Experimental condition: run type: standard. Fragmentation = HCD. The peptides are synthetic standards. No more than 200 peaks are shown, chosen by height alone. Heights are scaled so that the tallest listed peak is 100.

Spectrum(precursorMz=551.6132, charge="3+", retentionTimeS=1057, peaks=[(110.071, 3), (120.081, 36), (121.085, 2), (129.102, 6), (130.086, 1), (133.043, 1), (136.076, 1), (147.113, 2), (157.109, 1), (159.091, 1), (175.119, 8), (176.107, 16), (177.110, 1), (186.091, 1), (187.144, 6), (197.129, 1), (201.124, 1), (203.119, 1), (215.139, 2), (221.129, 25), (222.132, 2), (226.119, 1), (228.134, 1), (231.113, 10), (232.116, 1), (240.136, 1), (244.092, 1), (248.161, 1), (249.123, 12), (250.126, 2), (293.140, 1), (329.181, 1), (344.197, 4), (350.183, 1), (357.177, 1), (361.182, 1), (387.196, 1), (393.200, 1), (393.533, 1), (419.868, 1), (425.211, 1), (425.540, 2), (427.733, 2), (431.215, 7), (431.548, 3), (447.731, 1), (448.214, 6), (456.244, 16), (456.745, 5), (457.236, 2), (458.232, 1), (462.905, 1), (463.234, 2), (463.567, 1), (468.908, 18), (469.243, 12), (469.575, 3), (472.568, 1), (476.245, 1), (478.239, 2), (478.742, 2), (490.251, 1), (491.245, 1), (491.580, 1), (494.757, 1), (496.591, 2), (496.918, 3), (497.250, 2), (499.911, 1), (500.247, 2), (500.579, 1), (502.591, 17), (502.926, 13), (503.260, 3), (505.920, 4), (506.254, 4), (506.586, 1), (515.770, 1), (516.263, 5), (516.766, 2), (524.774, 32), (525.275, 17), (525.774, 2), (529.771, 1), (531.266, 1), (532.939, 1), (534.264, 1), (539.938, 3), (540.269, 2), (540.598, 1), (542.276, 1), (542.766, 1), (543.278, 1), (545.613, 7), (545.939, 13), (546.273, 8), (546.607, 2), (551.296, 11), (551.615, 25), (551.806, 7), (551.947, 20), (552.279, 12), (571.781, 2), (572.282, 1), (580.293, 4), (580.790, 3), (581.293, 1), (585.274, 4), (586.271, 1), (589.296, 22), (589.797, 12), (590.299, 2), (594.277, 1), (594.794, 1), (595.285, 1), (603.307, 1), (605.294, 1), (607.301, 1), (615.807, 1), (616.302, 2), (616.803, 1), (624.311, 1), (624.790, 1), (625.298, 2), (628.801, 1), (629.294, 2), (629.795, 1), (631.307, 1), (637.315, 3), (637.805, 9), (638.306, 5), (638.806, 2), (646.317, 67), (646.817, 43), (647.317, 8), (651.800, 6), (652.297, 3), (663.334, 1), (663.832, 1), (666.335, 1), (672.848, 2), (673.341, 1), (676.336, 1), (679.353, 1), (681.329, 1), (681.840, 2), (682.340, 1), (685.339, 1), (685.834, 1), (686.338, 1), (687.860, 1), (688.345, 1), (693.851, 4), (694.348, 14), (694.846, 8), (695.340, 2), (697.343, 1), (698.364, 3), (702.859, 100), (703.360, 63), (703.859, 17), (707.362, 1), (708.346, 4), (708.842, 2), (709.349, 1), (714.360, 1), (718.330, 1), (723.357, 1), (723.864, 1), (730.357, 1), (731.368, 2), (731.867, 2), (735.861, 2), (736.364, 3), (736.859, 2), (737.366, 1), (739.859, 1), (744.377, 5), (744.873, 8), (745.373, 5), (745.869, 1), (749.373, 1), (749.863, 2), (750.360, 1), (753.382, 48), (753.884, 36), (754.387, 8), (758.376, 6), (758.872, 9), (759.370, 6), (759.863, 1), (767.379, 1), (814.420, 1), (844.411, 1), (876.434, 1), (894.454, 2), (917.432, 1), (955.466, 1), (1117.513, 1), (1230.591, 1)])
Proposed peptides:
1. FTLNEHGRIHSGER (prob. 0.99)
Modified residues: none | Molecular formula: C70H109N25O22 | Calculated mass: 1651.8179 Da | Mass error: -0.1 ppm | Cleavages seen: 12 of 13 | Order not shown by the fragments: G12-E13
Explained peaks:
175.12 y(1)
361.18 y(3)
448.21 y(4)
585.27 y(5)
293.14 y(5)++
698.36 y(6)
427.73 y(7)++
456.24 y(8)++
524.77 y(9)++
589.30 y(10)++
646.32 y(11)++
431.22 y(11)+++
702.86 y(12)++
468.91 y(12)+++
753.38 y(13)++
502.59 y(13)+++
249.12 b(2)
605.29 b(5)
955.47 b(8)
478.24 b(8)++
603.31 b(10)++
739.86 b(13)++
157.11 y(1)-H2O
681.33 y(6)-NH3
894.45 y(8)-NH3
447.73 y(8)-NH3++
515.77 y(9)-H2O++
516.26 y(9)-NH3++
580.29 y(10)-H2O++
637.32 y(11)-H2O++
637.81 y(11)-NH3++
693.85 y(12)-H2O++
694.35 y(12)-NH3++
744.38 y(13)-H2O++
744.87 y(13)-NH3++
231.11 b(2)-H2O
344.20 b(3)-H2O
594.79 b(10)-NH3++
666.34 b(12)-H2O++
221.13 a(2)
545.61 p-H2O+++
545.94 p-NH3+++
551.62 p+++
187.14 int TL-CO
197.13 int TL-H2O
215.14 int TL
228.13 int LN
244.09 int NE
329.18 int TLN
357.18 int LNE
110.07 H immonium
120.08 F immonium
121.09 F immonium isotope
222.13 a(2) isotope
232.12 b(2)-H2O isotope
250.13 b(2) isotope
431.55 y(11)+++ isotope
456.75 y(8)++ isotope
469.24 y(12)+++ isotope
469.58 y(12)+++ 2nd isotope
478.74 b(8)++ isotope
502.93 y(13)+++ isotope
503.26 y(13)+++ 2nd isotope
516.77 y(9)-NH3++ isotope
525.28 y(9)++ isotope
525.77 y(9)++ 2nd isotope
546.27 p-NH3+++ isotope
546.61 p-NH3+++ 2nd isotope
551.95 p+++ isotope
552.28 p+++ 2nd isotope
580.79 y(10)-H2O++ isotope
581.29 y(10)-H2O++ 2nd isotope
589.80 y(10)++ isotope
590.30 y(10)++ 2nd isotope
638.31 y(11)-NH3++ isotope
638.81 y(11)-NH3++ 2nd isotope
646.82 y(11)++ isotope
647.32 y(11)++ 2nd isotope
694.85 y(12)-NH3++ isotope
703.36 y(12)++ isotope
703.86 y(12)++ 2nd isotope
745.37 y(13)-NH3++ isotope
745.87 y(13)-NH3++ 2nd isotope
753.88 y(13)++ isotope
754.39 y(13)++ 2nd isotope